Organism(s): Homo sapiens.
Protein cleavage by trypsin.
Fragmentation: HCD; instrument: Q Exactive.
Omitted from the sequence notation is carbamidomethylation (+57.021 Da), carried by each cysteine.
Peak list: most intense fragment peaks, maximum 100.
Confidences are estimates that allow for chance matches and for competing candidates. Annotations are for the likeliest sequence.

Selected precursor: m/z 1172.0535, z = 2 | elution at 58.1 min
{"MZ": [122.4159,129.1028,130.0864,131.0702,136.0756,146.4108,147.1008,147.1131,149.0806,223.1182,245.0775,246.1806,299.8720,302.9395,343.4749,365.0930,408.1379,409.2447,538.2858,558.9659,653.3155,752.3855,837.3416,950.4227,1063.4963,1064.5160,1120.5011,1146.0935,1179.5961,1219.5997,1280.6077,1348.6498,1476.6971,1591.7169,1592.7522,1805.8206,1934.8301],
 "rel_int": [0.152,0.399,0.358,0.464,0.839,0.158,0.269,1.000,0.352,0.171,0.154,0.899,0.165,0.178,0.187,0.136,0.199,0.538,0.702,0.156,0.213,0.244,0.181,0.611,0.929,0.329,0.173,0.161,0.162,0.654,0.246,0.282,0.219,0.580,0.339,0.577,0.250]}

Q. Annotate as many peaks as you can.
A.
* 147.1131 = y1
* 1063.4963 = b9
* 246.1806 = y2
* 136.0756 = immonium Y
* 538.2858 = y4
* 1219.5997 = b11
* 950.4227 = b8
* 1591.7169 = b14
* 1805.8206 = b16
* 409.2447 = y3
* 129.1028 = y1-H2O
* 130.0864 = y1-NH3
* 1934.8301 = b17
* 1280.6077 = y11
* 752.3855 = y6
* 1476.6971 = b13
* 653.3155 = y5
* 408.1379 = internal DEY
* 837.3416 = b7
* 245.0775 = internal ED

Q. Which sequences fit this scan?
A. SDYDREALLGVQEDVDEYVK (0.99)

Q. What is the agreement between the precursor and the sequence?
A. The deviation from the calculated m/z of 1172.0530 is +0.4 ppm.

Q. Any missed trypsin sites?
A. 1: after R5.

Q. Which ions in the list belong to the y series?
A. y1, y2, y3, y4, y5, y6 and y11.